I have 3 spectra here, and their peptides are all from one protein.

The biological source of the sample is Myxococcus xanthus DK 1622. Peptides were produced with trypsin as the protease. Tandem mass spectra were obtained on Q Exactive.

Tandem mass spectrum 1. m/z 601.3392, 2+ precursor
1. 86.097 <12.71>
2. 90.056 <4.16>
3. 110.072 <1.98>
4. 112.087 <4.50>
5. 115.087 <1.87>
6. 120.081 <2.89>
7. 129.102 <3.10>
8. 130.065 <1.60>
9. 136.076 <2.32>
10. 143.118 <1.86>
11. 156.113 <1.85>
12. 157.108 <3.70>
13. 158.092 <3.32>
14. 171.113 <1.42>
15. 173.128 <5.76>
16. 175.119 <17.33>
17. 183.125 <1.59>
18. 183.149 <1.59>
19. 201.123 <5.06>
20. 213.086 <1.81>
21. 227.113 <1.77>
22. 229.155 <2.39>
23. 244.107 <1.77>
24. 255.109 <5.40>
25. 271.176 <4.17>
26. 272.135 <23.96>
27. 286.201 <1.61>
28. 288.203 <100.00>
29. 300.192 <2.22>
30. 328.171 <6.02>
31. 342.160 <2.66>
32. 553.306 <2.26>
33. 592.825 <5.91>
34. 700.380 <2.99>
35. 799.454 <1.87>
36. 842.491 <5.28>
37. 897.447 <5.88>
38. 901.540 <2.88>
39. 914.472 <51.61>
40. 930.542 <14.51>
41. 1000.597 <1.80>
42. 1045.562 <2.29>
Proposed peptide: RDPLAFVDLR
How sure: 99%
Peak labels: 86.097 is imm(L/I), 112.087 is imm(R-NH3), 120.081 is imm(F), 157.108 is y(1)-H2O, 158.092 is y(1)-NH3, 175.119 is y(1), 213.086 is internal DP, 255.109 is b(2)-NH3, 271.176 is y(2)-NH3, 272.135 is b(2), 288.203 is y(2), 553.306 is b(5), 592.825 is prec-NH3++, 700.380 is b(6), 897.447 is b(8)-NH3, 914.472 is b(8), 930.542 is y(8), 1045.562 is y(9)

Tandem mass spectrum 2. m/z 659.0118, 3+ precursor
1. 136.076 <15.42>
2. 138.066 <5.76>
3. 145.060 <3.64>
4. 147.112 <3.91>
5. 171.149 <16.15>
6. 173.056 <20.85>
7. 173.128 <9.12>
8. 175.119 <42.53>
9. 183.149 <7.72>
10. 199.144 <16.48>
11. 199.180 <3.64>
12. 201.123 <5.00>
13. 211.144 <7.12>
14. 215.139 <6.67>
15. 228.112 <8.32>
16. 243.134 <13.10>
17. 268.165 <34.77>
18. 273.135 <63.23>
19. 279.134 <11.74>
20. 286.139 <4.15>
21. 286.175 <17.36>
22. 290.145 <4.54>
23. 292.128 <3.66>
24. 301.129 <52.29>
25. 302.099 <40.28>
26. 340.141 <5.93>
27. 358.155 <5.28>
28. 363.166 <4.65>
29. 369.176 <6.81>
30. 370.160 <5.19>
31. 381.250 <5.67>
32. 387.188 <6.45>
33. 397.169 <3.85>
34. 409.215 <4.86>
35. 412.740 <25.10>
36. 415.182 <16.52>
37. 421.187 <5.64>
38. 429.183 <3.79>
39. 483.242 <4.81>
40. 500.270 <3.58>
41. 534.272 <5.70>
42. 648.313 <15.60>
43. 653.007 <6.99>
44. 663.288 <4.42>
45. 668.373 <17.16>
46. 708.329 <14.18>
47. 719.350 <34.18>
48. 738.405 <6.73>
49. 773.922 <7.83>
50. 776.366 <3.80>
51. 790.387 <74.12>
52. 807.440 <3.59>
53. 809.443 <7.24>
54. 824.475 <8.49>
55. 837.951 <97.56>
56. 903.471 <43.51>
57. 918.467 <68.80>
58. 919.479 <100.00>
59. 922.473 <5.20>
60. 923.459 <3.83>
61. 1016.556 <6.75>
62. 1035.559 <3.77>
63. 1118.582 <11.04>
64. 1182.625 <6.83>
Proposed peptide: HYGAAYLFLDRPGPLER
How sure: 99%
Peak labels: 136.076 is imm(Y), 175.119 is y(1), 183.149 is internal PL-CO, 211.144 is internal PL, 215.139 is internal LE-CO, 243.134 is internal LE, 268.165 is internal GPL, 273.135 is a(2), 292.128 is internal YGA, 301.129 is b(2), 340.141 is b(3)-H2O, 358.155 is b(3), 363.166 is internal YGAA, 412.740 is y(7)++, 429.183 is b(4), 653.007 is prec-H2O+++, 663.288 is b(6), 668.373 is y(6), 738.405 is y(12)++, 773.922 is y(13)++, 776.366 is b(7), 807.440 is y(7)-NH3, 809.443 is y(14)++, 824.475 is y(7), 837.951 is y(15)++, 919.479 is y(16)++, 922.473 is y(8)-NH3, 1035.559 is y(9)-NH3, 1182.625 is y(10)-NH3
Likely interfering peptide: VVSIPLPSDAYR, charge 2, m/z 658.86; its peaks: 199.144 is b(2), 286.175 is b(3), 708.329 is y(6), 918.467 is y(8), 1118.582 is y(10)

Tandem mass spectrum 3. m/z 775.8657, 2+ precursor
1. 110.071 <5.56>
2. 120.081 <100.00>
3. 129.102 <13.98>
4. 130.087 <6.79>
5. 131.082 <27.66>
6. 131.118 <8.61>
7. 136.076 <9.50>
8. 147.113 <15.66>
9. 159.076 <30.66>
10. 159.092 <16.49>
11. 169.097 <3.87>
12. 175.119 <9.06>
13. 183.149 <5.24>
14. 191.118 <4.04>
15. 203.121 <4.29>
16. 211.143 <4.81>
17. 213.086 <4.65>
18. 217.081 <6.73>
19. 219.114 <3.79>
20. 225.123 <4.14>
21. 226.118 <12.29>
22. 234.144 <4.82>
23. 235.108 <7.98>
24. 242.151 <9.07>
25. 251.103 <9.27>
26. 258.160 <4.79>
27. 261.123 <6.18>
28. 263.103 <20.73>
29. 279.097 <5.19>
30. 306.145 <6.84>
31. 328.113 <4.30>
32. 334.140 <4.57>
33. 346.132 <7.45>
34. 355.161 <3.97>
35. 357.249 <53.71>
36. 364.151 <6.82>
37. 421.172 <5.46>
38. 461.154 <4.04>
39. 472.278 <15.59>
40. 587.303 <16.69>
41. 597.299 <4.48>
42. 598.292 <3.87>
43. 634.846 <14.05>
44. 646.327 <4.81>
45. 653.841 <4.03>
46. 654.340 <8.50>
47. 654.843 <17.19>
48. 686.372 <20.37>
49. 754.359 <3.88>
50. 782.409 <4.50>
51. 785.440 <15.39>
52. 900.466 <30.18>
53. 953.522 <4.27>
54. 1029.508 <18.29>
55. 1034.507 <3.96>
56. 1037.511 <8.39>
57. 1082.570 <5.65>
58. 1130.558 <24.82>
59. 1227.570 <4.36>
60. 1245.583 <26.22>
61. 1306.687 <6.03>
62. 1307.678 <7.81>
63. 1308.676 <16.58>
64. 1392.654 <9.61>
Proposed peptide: SAFDTEDVVDDPLK
How sure: 99%
Peak labels: 120.081 is imm(F), 129.102 is y(1)-H2O, 130.087 is y(1)-NH3, 131.082 is a(2), 147.113 is y(1), 159.076 is b(2), 183.149 is internal PL-CO, 191.118 is internal AF-CO, 211.143 is internal PL, 213.086 is internal DP, 217.081 is internal DT, 219.114 is internal AF, 235.108 is internal FD-CO, 263.103 is internal FD, 306.145 is b(3), 328.113 is internal DDP, 334.140 is internal AFD, 357.249 is y(3), 364.151 is internal FDT, 421.172 is b(4), 461.154 is internal DTED, 472.278 is y(4), 587.303 is y(5), 686.372 is y(6), 785.440 is y(7), 900.466 is y(8), 1029.508 is y(9), 1130.558 is y(10), 1227.570 is y(11)-H2O, 1245.583 is y(11), 1392.654 is y(12)

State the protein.
Uncharacterized protein (MXAN_2426, Q1D9M7).

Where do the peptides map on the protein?
SAFDTEDVVDDPLK (113-126), RDPLAFVDLR (239-248), HYGAAYLFLDRPGPLER (445-461).

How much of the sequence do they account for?
41 of the 545 residues, or 8%.